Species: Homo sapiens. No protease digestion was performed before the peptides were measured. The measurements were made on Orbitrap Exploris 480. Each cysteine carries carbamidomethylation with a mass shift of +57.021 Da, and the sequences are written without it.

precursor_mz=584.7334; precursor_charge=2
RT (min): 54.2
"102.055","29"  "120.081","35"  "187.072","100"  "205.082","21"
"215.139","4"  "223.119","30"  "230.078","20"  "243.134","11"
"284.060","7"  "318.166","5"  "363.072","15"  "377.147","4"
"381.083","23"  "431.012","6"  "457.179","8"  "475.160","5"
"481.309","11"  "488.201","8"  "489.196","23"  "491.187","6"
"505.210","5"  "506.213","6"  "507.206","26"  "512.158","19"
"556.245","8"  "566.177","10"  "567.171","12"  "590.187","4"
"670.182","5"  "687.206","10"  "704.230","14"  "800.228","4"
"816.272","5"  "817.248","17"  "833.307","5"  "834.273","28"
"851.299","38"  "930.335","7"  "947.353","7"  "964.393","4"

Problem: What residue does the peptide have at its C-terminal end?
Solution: G = glycine.

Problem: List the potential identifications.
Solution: DNMNDNFLEG
Confidence in the match: very strong

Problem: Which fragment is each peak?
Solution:
y2: 205.082
y3: 318.166
b2: 230.078
b4: 475.160
b5: 590.187
b6: 704.230
b7: 851.299
y2-H2O: 187.072
b6-NH3: 687.206
b7-NH3: 834.273
b8-NH3: 947.353
LE-CO internal: 215.139
LE internal: 243.134
DNF internal: 377.147
NDNF internal: 491.187
immonium E: 102.055
immonium F: 120.081